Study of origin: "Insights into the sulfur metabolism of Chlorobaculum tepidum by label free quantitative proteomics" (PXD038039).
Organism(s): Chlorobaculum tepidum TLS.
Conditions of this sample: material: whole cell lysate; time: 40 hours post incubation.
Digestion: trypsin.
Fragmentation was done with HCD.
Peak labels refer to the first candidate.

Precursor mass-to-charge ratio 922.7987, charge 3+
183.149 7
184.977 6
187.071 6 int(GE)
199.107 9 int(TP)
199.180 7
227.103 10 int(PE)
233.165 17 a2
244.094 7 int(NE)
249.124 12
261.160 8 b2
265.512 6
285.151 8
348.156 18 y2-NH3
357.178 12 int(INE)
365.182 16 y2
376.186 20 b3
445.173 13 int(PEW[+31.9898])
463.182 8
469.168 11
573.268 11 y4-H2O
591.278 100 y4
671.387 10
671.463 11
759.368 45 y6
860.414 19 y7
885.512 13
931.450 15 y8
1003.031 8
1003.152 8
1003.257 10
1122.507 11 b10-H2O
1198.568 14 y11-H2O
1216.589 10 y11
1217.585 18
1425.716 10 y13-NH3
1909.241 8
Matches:
* LFDYINETGSLALIGEVATPAPEW[+31.9898]K	weak